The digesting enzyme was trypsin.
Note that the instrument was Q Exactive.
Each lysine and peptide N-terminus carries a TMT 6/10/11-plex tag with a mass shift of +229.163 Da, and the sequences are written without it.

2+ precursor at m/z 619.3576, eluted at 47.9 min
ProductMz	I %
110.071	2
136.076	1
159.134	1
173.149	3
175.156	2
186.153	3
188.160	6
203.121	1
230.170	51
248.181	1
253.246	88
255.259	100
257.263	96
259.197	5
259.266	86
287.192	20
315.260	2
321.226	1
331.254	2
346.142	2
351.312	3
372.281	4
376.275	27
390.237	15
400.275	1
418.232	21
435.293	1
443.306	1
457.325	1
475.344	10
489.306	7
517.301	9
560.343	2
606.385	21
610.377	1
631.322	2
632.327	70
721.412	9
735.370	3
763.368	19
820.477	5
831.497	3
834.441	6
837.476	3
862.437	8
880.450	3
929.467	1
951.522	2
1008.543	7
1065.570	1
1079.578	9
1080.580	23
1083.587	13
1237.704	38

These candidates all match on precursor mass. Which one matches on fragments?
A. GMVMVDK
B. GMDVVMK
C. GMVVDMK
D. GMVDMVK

Candidate D: GMVDMVK.

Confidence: 99%
Explained peaks: b_4 = 632.327 | whole tag = 230.170 | prec = 1237.704 | y_1 = 376.275 | b_2 = 418.232 | y_3 = 606.385 | b_1 = 287.192 | b_5 = 763.368 | a_2 = 390.237 | y_2 = 475.344 | b_3 = 517.301 | y_4 = 721.412 | b_6 = 862.437 | a_3 = 489.306 | a_6 = 834.441 | y_5 = 820.477 | a_1 = 259.197 | a_5 = 735.370 | y_6 = 951.522 | internal-MVD = 346.142